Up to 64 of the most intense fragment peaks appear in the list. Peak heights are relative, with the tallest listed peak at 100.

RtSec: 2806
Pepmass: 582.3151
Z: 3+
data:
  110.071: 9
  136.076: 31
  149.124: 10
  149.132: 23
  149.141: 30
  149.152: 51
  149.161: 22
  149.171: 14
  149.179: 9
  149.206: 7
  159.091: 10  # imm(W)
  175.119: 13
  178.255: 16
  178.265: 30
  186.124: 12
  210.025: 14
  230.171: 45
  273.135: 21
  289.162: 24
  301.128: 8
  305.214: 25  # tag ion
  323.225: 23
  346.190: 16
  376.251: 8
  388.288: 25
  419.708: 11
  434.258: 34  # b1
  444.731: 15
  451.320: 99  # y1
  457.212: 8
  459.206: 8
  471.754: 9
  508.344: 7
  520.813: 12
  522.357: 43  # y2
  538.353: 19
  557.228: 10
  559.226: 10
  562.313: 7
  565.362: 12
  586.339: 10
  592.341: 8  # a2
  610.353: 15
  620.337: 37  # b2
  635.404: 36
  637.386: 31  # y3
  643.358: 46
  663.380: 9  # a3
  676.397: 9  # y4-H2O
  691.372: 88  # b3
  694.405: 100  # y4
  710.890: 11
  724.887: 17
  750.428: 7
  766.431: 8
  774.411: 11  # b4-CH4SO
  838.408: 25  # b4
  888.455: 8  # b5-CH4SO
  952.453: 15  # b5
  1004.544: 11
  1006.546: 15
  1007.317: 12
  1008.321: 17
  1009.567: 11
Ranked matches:
  [+304.2071]-EWAM[+15.9949]NVGDAK[+304.2071] - fairly confident, 90%
PTMs: a TMTpro tag on the N-terminus, oxidation on M4 and a TMTpro tag on K10 | Monoisotopic mass: 1743.9111 Da | Error: +7.1 ppm | Bonds covered: 9 of 9 | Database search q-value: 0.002 | Protein match: Catechol O-methyltransferase (Comt, O88587) | Position in protein: 80-89 | Observed mass: 1743.923 Da | Order not shown by the fragments: none

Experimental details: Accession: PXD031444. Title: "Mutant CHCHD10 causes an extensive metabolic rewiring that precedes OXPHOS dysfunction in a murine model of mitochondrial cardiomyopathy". This sample is of Mus musculus origin. Recorded for this sample: material: heart. Enzyme: trypsin. Run on Orbitrap Fusion Lumos, fragmented with HCD.